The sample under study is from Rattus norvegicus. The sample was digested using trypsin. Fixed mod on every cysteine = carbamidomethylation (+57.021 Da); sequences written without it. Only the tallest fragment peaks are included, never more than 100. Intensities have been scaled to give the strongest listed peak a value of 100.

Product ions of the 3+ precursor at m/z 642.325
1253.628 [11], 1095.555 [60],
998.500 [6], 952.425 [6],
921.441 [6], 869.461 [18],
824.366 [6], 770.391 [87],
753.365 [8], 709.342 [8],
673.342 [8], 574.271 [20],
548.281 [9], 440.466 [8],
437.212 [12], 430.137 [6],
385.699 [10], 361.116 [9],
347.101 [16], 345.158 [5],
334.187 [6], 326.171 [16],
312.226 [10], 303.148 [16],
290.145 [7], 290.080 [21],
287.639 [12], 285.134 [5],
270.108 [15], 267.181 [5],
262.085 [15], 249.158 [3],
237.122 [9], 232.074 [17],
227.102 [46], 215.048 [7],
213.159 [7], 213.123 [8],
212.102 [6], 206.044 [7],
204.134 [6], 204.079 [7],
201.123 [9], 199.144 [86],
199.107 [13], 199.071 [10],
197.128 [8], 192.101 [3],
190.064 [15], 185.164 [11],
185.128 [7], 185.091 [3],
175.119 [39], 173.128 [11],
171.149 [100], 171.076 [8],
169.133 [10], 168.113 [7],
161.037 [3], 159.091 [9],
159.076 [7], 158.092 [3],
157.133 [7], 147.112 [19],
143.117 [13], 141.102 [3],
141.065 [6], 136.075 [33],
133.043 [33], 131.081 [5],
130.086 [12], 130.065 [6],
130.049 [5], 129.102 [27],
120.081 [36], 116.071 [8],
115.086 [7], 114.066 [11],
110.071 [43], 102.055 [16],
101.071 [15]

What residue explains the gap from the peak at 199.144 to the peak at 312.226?
Observed 113.082, residue mass 113.084, matched to leucine or isoleucine (L/I).

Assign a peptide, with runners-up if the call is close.
VVIACEGTPEVPVHFDR
Chance of being right: 99%

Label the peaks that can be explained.
| m/z | ion |
|---|---|
| 175.119 | y1 |
| 290.145 | y2 |
| 437.212 | y3 |
| 574.271 | y4 |
| 287.639 | y4^2 |
| 673.342 | y5 |
| 770.391 | y6 |
| 385.699 | y6^2 |
| 869.461 | y7 |
| 998.500 | y8 |
| 1095.555 | y9 |
| 548.281 | y9^2 |
| 1253.628 | y11 |
| 199.144 | b2 |
| 312.226 | b3 |
| 158.092 | y1-17 |
| 753.365 | y6-17 |
| 171.149 | a2 |
| 131.081 | GT-28 internal |
| 141.065 | GT-18 internal |
| 157.133 | IA-28 internal |
| 159.076 | GT internal |
| 169.133 | VP-28 internal |
| 185.128 | IA internal |
| 185.164 | VI-28 internal |
| 197.128 | VP internal |
| 199.107 | TP internal |
| 204.079 | AC-28 internal |
| 213.159 | VI internal |
| 227.102 | PE internal |
| 232.074 | AC internal |
| 262.085 | CE-28 internal |
| 285.134 | HF internal |
| 290.080 | CE internal |
| 326.171 | PEV internal |
| 334.187 | PVH internal |
| 345.158 | IAC internal |
| 347.101 | CEG internal |
| 361.116 | ACE internal |
| 102.055 | immonium E |
| 110.071 | immonium H |
| 120.081 | immonium F |
| 133.043 | immonium C(cam) |

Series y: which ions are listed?
y1, y2, y3, y4, y5, y6, y7, y8, y9 and y11.

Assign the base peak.
At m/z 171.149 the ion is a2, which denotes the first 2 residues (VV), charge 1+, minus CO.

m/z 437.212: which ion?
The ion y3 gives the peak at m/z 437.212; it corresponds to the last 3 residues (FDR), charge 1+.

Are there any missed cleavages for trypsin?
No, none.